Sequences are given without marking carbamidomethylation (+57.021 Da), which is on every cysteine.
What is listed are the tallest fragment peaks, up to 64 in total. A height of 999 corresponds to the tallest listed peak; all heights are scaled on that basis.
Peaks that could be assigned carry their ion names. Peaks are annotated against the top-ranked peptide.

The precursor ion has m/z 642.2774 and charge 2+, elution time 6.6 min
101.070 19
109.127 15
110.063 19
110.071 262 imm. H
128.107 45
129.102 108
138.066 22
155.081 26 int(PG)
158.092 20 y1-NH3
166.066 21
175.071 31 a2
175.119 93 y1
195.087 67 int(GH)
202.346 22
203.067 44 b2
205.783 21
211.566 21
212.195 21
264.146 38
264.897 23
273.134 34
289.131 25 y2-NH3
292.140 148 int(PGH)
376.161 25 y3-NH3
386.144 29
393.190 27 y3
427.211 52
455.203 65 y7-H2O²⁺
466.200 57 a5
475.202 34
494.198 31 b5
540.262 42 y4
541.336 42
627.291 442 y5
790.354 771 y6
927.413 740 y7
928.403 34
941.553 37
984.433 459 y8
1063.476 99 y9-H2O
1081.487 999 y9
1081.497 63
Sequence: SDPGHYSFSMR
P(correct): 99%
Modified residues: none | Chemical formula: C55H78N16O18S | Error: +0.1 ppm | Share of listed intensity explained: 86% | Neutral mass: 1282.540 Da

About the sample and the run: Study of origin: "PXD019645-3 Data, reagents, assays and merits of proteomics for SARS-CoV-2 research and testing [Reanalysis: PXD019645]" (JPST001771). The sample: material: cells. The protease used was trypsin. The mass spectrometer was Orbitrap Fusion Lumos.